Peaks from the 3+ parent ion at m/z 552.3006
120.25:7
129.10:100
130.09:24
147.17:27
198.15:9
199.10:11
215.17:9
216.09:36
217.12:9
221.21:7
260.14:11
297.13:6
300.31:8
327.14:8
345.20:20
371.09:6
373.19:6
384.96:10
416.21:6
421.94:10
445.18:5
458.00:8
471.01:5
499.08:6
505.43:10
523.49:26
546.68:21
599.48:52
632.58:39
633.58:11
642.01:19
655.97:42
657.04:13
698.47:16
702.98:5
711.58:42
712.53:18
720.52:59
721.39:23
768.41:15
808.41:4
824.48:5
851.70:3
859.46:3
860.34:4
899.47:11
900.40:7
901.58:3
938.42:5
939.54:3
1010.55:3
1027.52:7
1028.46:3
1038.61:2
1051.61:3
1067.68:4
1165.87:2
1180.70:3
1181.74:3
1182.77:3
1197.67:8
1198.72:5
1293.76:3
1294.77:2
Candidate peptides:
1) SKEIGLQMHEELLK - 99%
Modified residues: none
Elemental formula: C72H123N19O23S
Calculated monoisotopic mass: 1653.8760 Da
Mass error: +2.4 ppm
Matched intensity: 68%
Bond coverage: 10 of 13
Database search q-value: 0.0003
From protein: SLIT-ROBO Rho GTPase-activating protein 3 (Srgap3, Q812A2)
Protein positions: 142-155
Measured neutral mass: 1653.880 Da
Identified fragments: {"129.10": "y1-H2O", "720.52": "y12²⁺", "599.48": "y10²⁺", "711.58": "y12-H2O²⁺", "655.97": "y11²⁺", "216.09": "b2", "147.17": "y1", "523.49": "y13³⁺", "546.68": "parent-H2O³⁺", "345.20": "b3", "642.01": "b11²⁺", "698.47": "b12²⁺", "768.41": "y6", "199.10": "b2-NH3", "260.14": "y2", "899.47": "y7", "384.96": "y6²⁺", "505.43": "y8-H2O²⁺", "198.15": "b2-H2O", "327.14": "b3-H2O", "1197.67": "y10", "1027.52": "y8", "900.40": "y7 M+1", "373.19": "y3", "1198.72": "y10 M+1", "1010.55": "y8-NH3", "1293.76": "y11-NH3", "1028.46": "y8 M+1", "1294.77": "y11-NH3 M+1"}

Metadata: Taxonomy: Mus musculus. Sample details: strain: Swiss; material: brain synaptic membrane fraction; time: postnatal day 15; extract: immunoprecipitation, on-bead tryptic digest. The enzyme used for digestion was trypsin. MS instrument: Orbitrap Fusion Lumos | fragmentation: HCD. Expect fragment mass errors of up to 0.5 m/z.